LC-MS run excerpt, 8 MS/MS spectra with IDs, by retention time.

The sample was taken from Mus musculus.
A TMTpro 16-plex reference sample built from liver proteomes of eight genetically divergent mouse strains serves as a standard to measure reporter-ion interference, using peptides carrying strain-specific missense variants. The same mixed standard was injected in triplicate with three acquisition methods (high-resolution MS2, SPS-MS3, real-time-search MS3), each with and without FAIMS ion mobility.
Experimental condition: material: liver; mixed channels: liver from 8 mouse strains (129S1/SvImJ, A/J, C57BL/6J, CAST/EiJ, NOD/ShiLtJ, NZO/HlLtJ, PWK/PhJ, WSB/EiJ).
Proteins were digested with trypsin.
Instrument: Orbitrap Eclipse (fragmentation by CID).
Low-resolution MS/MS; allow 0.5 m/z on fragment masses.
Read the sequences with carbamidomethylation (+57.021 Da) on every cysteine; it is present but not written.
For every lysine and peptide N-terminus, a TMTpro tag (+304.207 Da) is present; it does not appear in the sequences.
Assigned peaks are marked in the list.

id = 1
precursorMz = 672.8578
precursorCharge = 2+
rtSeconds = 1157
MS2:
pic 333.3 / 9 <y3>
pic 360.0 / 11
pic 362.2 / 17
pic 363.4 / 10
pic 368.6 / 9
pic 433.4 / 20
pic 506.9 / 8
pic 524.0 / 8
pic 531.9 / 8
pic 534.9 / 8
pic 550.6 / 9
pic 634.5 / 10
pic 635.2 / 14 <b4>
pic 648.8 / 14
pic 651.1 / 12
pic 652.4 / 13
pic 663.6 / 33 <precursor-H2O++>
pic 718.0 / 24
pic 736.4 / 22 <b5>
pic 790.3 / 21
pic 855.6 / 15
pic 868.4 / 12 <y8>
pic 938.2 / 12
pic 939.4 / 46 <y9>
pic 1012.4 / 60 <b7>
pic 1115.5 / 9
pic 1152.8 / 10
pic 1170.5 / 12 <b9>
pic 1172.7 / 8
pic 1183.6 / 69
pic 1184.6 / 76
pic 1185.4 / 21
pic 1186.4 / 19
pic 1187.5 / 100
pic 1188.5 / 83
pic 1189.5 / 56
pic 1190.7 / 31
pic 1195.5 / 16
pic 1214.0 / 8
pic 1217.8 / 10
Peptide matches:
* TASATFESAR [confident, 99%]

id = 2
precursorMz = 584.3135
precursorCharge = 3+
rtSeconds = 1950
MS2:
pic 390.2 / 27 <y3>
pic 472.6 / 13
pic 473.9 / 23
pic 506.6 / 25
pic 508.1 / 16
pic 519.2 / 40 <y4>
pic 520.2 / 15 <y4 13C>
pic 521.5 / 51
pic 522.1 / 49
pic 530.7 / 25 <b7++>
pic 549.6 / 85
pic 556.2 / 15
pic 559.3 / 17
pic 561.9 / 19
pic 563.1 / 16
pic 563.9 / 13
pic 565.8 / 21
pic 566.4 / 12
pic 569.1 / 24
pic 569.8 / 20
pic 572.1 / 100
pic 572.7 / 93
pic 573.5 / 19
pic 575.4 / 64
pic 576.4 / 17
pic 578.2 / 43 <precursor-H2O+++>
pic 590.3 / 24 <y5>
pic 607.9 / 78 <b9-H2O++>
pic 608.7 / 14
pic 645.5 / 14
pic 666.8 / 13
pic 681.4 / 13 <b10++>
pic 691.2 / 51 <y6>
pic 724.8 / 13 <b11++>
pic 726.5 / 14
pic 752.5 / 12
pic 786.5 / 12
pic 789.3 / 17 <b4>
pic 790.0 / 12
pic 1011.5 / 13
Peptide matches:
* DLQQGTLTAESQR [confident, 99%]

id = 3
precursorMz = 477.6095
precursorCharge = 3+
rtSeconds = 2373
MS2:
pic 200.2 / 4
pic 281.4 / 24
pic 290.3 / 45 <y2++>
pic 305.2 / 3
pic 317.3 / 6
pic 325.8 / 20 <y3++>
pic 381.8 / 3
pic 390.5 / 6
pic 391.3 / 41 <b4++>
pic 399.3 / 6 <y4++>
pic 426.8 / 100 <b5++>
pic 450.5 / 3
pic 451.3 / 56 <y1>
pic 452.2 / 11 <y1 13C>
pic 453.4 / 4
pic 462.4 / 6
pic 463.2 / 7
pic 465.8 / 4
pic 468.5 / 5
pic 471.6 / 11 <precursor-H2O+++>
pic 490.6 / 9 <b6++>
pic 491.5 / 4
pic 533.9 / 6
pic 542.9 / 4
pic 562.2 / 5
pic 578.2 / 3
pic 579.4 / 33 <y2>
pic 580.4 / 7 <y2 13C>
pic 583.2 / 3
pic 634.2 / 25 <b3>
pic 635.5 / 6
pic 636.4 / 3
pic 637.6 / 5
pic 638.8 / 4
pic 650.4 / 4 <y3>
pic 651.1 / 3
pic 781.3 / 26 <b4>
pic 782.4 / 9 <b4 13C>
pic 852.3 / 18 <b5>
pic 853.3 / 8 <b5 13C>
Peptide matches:
* AEEFAQK [probable, 95%]

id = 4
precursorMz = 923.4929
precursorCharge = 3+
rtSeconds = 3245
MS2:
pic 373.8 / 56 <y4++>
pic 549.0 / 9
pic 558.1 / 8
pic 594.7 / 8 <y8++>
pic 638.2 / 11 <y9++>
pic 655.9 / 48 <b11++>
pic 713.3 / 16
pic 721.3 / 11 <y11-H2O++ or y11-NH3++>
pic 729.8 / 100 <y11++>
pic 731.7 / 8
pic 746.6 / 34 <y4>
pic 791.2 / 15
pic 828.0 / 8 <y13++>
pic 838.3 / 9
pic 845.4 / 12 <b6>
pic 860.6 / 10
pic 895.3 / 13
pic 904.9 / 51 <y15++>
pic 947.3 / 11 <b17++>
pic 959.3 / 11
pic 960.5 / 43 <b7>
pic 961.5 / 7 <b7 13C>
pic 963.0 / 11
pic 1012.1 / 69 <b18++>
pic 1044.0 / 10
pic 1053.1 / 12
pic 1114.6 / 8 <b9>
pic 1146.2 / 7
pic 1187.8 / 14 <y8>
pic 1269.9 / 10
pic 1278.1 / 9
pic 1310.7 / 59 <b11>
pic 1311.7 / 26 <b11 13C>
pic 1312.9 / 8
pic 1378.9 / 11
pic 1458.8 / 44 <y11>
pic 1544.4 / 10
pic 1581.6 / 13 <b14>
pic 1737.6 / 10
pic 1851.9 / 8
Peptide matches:
* SSPPATDPGPVPSSPSQEPPTK [probable, 90%]

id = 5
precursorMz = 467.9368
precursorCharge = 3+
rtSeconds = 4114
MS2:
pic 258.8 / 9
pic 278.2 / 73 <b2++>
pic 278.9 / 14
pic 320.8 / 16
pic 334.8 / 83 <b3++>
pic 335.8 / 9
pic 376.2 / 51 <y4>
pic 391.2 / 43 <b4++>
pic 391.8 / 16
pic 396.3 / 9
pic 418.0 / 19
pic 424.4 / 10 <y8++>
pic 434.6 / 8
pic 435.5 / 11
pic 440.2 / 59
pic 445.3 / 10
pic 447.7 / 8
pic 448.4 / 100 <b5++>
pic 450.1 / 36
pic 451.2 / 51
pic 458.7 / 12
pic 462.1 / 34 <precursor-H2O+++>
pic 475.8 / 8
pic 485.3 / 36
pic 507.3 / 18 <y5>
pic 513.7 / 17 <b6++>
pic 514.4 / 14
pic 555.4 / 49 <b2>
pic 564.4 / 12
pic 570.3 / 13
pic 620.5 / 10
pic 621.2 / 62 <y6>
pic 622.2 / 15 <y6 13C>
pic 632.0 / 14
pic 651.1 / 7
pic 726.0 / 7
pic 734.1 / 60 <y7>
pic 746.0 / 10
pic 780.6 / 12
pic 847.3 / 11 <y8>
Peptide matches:
* LHLLNMGGSR [confident, 99%]

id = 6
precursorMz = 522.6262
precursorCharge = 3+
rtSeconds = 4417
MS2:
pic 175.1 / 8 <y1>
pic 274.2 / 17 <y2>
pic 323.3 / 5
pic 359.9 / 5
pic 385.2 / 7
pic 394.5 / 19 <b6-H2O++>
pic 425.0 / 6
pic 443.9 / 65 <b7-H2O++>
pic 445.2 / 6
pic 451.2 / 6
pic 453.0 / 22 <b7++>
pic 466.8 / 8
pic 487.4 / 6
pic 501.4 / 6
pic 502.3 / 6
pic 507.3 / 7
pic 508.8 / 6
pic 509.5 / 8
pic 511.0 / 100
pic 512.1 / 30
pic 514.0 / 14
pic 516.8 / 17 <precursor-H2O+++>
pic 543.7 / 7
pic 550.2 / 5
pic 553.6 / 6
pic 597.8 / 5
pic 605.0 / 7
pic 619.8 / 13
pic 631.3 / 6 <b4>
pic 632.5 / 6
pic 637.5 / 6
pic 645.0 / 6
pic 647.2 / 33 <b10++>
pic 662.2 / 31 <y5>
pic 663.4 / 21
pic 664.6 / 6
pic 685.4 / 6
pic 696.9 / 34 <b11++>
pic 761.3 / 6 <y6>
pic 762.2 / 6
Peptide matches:
* LAAASSVCEVVR [probable, 90%]

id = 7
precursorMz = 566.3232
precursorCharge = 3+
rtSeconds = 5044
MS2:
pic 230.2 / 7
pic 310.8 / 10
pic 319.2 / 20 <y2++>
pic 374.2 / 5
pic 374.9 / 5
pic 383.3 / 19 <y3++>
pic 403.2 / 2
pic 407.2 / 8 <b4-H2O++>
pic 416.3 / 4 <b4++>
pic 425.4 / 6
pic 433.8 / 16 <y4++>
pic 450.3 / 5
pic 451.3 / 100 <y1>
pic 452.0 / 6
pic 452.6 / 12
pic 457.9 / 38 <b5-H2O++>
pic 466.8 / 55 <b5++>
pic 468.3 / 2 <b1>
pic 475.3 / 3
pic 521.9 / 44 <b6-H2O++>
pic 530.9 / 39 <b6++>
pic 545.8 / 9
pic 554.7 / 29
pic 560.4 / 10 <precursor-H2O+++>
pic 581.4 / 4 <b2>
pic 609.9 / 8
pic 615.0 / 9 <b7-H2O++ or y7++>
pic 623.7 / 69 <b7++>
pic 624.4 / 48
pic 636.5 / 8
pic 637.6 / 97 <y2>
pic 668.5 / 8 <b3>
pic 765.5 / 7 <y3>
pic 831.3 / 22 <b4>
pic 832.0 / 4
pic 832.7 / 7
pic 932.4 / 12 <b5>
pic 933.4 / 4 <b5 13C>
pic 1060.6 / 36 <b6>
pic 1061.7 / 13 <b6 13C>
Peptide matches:
* YLSYTQWK [confident, 99%]

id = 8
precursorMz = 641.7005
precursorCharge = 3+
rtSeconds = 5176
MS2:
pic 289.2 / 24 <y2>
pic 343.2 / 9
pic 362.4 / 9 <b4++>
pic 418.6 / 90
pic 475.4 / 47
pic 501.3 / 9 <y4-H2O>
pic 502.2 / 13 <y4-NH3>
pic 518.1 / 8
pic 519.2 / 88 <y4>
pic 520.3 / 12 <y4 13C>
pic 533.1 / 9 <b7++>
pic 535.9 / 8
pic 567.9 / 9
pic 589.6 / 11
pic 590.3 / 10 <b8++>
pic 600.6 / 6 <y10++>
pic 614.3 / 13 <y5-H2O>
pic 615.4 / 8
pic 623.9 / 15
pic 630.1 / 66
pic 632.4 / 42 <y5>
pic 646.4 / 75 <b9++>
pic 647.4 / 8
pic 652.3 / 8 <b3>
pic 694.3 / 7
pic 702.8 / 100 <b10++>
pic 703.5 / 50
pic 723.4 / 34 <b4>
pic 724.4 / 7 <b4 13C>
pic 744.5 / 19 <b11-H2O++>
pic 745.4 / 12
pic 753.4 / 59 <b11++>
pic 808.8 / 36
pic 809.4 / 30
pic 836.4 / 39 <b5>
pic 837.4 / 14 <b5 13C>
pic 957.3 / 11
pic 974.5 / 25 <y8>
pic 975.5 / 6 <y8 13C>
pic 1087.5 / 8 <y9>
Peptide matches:
* SFIAILDNLLTENR [confident, 99%]